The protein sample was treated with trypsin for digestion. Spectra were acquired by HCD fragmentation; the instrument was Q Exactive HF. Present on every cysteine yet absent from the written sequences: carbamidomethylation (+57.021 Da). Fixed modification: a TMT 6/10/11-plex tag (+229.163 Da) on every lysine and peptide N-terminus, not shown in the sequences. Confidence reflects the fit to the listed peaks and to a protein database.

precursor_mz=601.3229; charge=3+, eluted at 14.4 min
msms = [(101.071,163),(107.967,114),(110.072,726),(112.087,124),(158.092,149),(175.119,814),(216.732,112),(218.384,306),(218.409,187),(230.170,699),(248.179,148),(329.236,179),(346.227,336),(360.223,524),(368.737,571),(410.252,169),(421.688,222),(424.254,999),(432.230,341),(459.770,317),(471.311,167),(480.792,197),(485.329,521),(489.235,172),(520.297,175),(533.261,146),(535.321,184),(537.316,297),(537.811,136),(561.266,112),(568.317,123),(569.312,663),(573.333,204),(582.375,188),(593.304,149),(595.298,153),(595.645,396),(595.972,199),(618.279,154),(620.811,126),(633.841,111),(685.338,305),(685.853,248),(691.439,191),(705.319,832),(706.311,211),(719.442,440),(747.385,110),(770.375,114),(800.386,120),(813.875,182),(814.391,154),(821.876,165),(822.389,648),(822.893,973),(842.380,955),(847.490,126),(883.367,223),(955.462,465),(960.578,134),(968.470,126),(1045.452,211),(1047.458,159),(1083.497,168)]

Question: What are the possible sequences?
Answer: VVGPHQLHSEANER (prob. 0.99)

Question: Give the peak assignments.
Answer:
- 175.12: y1
- 489.24: y4
- 618.28: y5
- 705.32: y6
- 842.38: y7
- 421.69: y7^2
- 955.46: y8
- 1083.50: y9
- 329.24: b1
- 485.33: b3
- 582.38: b4
- 719.44: b5
- 360.22: b5^2
- 847.49: b6
- 424.25: b6^2
- 960.58: b7
- 480.79: b7^2
- 158.09: y1-17
- 533.26: y9-18^2
- 691.44: a5
- 595.65: precursor-17^3
- 101.07: imm(Q)
- 110.07: imm(H)
- 112.09: imm(R-17)
- 230.17: cleaved tag

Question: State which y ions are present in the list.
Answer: y1, y4, y5, y6, y7, y8 and y9.

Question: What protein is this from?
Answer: Uncharacterized protein RGD1309188_predicted (Timm29, A6JNT6), residues 205 to 218.